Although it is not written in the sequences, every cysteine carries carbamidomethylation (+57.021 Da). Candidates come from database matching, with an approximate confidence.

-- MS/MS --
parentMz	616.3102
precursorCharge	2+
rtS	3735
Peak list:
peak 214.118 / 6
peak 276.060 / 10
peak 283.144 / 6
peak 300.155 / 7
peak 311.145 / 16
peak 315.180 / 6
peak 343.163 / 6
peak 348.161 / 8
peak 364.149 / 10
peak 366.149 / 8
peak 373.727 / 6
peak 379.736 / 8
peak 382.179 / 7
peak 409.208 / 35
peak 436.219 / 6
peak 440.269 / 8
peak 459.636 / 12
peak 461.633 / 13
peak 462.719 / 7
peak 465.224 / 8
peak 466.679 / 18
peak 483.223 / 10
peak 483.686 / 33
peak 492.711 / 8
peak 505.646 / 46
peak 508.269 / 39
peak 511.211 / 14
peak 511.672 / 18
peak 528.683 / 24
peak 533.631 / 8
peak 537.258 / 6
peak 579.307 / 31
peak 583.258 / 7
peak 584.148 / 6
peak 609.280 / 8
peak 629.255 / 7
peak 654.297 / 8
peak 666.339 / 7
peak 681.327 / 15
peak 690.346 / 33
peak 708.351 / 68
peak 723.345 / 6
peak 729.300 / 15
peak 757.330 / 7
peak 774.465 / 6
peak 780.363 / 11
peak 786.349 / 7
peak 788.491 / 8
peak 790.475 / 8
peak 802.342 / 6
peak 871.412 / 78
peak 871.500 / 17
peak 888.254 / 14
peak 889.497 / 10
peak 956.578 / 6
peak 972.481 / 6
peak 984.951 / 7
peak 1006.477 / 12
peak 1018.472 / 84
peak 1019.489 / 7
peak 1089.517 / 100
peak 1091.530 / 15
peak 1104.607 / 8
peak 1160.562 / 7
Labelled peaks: b_3 214.118 | int(EAV) 300.155 | int(YEA) 364.149 | y_3 409.208 | y_7++ 436.219 | y_4 508.269 | int(AFYE) 511.211 | y_5 579.307 | y_6-H2O 690.346 | y_6 708.351 | y_7 871.412 | y_8 1018.472 | y_9 1089.517 | y_10 1160.562
Rank 1: AAAFYEAVFDK
Certainty: strong, 90%
Other candidates: none
PTMs: none
Elemental formula: C59H82N12O17
Bond coverage: 8 of 10
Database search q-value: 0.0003
Residues whose order the peaks leave open: F9-K11

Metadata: Peptides were generated by digestion with trypsin. The instrument was timsTOF Pro.